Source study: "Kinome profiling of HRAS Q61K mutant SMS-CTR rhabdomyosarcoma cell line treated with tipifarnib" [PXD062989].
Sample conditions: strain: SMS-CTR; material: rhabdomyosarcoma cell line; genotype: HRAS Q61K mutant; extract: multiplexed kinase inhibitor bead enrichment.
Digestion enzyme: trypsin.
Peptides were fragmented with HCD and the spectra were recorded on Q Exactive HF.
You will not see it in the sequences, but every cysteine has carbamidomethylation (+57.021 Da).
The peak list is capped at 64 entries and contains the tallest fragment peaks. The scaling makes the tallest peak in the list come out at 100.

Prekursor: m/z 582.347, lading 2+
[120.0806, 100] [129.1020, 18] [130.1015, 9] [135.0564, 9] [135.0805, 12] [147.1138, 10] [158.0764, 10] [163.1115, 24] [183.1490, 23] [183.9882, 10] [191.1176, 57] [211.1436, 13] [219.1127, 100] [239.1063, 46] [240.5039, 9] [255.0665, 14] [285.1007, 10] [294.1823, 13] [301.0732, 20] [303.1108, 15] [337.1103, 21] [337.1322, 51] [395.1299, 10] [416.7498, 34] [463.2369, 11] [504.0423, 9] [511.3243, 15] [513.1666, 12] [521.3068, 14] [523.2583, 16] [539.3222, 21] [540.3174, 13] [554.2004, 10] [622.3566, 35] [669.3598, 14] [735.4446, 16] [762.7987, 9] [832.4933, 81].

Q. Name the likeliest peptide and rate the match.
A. FALPLTNLFK (confidence 0.99)

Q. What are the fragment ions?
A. 147.1138 = y1; 294.1823 = y2; 521.3068 = y4; 622.3566 = y5; 735.4446 = y6; 832.4933 = y7; 416.7498 = y7^2; 219.1127 = b2; 129.1020 = y1-18; 191.1176 = a2; 183.1490 = int. LP-28; 211.1436 = int. LP; 539.3222 = int. PLTNL; 120.0806 = imm F

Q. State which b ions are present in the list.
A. b2.